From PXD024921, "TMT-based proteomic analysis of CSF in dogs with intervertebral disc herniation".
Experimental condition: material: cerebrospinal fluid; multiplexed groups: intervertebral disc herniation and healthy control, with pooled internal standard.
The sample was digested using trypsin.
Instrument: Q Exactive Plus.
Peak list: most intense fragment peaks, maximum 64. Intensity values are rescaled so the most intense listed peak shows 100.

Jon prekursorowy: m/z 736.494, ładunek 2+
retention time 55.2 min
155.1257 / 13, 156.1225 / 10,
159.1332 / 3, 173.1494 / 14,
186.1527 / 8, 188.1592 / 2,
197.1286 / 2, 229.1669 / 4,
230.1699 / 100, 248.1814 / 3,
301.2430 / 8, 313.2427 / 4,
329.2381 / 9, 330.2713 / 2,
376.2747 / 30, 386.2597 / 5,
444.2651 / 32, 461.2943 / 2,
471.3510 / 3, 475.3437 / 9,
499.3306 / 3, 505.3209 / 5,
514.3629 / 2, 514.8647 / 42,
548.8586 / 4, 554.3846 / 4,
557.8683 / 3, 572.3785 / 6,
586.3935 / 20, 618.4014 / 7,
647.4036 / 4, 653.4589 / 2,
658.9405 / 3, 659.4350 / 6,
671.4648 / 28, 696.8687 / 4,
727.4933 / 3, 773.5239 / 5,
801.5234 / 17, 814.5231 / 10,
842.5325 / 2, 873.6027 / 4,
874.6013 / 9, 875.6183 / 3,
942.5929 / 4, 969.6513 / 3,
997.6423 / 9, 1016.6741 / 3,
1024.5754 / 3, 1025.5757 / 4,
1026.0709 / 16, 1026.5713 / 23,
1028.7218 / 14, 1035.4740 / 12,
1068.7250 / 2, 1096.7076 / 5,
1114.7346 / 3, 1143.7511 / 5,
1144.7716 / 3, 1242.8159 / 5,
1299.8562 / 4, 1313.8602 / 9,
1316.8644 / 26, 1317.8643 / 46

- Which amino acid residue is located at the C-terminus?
  Lysine (K).

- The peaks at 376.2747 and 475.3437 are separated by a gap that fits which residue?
  The peaks are 99.0690 apart, matching valine (V) with residue mass 99.0684.

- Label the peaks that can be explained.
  {"376.2747": "y1", "475.3437": "y2", "671.4648": "y4", "1028.7218": "y5", "514.8647": "y5(2+)", "1143.7511": "y6", "572.3785": "y6(2+)", "329.2381": "b1", "444.2651": "b2", "801.5234": "b3", "997.6423": "b5", "499.3306": "b5(2+)", "1096.7076": "b6", "548.8586": "b6(2+)", "653.4589": "y4-H2O", "301.2430": "a1", "773.5239": "a3", "969.6513": "a5", "727.4933": "parent-H2O(2+)", "554.3846": "int. K[TMT6plex]PV", "230.1699": "whole tag"}

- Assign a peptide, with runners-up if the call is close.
  - [TMT6plex]-VDK[TMT6plex]PVVK[TMT6plex] (98%)

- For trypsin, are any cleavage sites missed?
  It has none.

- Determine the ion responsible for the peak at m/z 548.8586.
  m/z 548.8586 = b6(2+); the first 6 residues (VDKPVV), charge 2+.

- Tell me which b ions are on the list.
  b1, b2, b3, b5 and b6.

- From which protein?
  Ig-like domain-containing protein (A0A8I3P3U9), residues 233 to 239 (shared; other genes: 6).